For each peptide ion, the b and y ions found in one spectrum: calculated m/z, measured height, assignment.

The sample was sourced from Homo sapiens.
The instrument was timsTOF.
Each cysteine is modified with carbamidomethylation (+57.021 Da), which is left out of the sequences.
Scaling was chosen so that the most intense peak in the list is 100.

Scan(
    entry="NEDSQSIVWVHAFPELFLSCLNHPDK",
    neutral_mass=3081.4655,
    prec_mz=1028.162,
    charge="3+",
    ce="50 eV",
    mz_values=[359.193, 446.152, 496.251, 574.210, 610.294, 661.242, 785.390, 873.395, 883.409, 970.441, 1083.525, 1230.594, 1255.138],
    intensity_values=[54, 98, 80, 100, 42, 57, 42, 76, 20, 28, 26, 21, 63],
    annotation=["y_3", "b_4", "y_4", "b_5", "y_5", "b_6", "y_13²⁺", "b_8", "y_7", "y_8", "y_9", "y_10", "y_21²⁺"]
)

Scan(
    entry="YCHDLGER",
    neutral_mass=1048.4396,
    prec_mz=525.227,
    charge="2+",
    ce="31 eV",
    mz_values=[304.162, 324.101, 361.183, 461.160, 474.267, 576.187, 589.294, 689.271, 726.353, 746.293, 875.335, 886.384],
    intensity_values=[30, 22, 22, 28, 84, 8, 31, 39, 100, 4, 36, 26],
    annotation=["y_2", "b_2", "y_3", "b_3", "y_4", "b_4", "y_5", "b_5", "y_6", "b_6", "b_7", "y_7"]
)

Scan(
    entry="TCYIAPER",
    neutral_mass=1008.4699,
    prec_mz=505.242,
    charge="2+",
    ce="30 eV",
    mz_values=[262.086, 401.214, 472.251, 585.336, 706.323, 748.399, 835.365],
    intensity_values=[57, 86, 100, 84, 35, 93, 57],
    annotation=["b_2", "y_3", "y_4", "y_5", "b_6", "y_6", "b_7"]
)

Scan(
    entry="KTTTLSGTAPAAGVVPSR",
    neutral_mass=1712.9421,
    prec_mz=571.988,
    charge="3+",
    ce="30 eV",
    mz_values=[331.198, 359.204, 427.248, 458.272, 479.764, 545.329, 557.341, 579.312, 614.362, 628.846, 632.361, 685.399, 689.383, 756.436, 790.430, 853.489, 861.468, 1157.616],
    intensity_values=[44, 44, 52, 100, 54, 6, 42, 64, 84, 94, 36, 52, 23, 45, 53, 46, 44, 39],
    annotation=["b_3", "y_3", "y_9²⁺", "y_4", "b_10²⁺", "b_5", "y_5", "b_13²⁺", "y_6", "b_14²⁺", "b_6", "y_7", "b_7", "y_8", "b_8", "y_9", "b_9", "b_13"]
)

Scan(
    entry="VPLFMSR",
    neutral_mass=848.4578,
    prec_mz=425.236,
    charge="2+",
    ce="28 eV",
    mz_values=[262.151, 393.191, 457.281, 540.260, 653.344, 750.397],
    intensity_values=[14, 24, 12, 100, 99, 34],
    annotation=["y_2", "y_3", "b_4", "y_4", "y_5", "y_6"]
)

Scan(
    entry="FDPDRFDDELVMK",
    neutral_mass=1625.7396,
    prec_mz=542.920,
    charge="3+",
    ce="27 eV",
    mz_values=[263.103, 278.153, 377.222, 475.182, 490.306, 569.228, 619.348, 631.283, 682.829, 734.375, 740.343, 849.402, 1008.406],
    intensity_values=[48, 18, 7, 28, 31, 26, 31, 5, 100, 4, 29, 12, 33],
    annotation=["b_2", "y_2", "y_3", "b_4", "y_4", "b_9²⁺", "y_5", "b_5", "y_11²⁺", "y_6", "y_12²⁺", "y_7", "b_8"]
)

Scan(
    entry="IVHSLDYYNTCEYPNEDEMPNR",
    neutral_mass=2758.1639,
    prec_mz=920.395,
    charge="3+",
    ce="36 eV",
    mz_values=[350.219, 386.215, 414.716, 437.251, 496.248, 517.255, 551.235, 553.269, 603.793, 632.767, 646.298, 665.362, 683.808, 748.330, 761.325, 777.303, 827.827, 828.425, 829.861, 884.849, 890.367, 935.409, 991.488, 999.931, 1004.410, 1047.912, 1101.463, 1105.426, 1105.531, 1121.965, 1187.486, 1206.579, 1264.526, 1366.610, 1393.569, 1495.652, 1553.599, 1658.716],
    intensity_values=[27, 58, 20, 15, 16, 30, 100, 36, 47, 69, 19, 31, 37, 99, 45, 19, 21, 15, 28, 26, 24, 40, 25, 27, 24, 25, 81, 3, 9, 26, 19, 14, 38, 3, 18, 21, 9, 3],
    annotation=["b_3", "y_3", "b_7²⁺", "b_4", "b_8²⁺", "y_4", "y_9²⁺", "b_9²⁺", "b_10²⁺", "y_10²⁺", "y_5", "b_6", "b_11²⁺", "b_12²⁺", "y_6", "y_12²⁺", "y_13²⁺", "b_7", "b_13²⁺", "y_14²⁺", "y_7", "b_15²⁺", "b_8", "b_16²⁺", "y_8", "y_16²⁺", "y_9", "y_17²⁺", "b_9", "b_18²⁺", "b_19²⁺", "b_10", "y_10", "b_11", "y_11", "b_12", "y_12", "b_13"]
)

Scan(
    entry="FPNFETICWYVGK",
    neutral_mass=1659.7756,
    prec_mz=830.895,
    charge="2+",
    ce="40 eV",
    mz_values=[359.171, 466.266, 506.240, 635.282, 652.345, 736.330, 812.376, 849.414, 925.460, 1009.445, 1026.508, 1155.550, 1195.524, 1302.619, 1416.662],
    intensity_values=[64, 45, 28, 38, 63, 36, 67, 94, 54, 19, 100, 35, 56, 60, 7],
    annotation=["b_3", "y_4", "b_4", "b_5", "y_5", "b_6", "y_6", "b_7", "y_7", "b_8", "y_8", "y_9", "b_9", "y_10", "y_11"]
)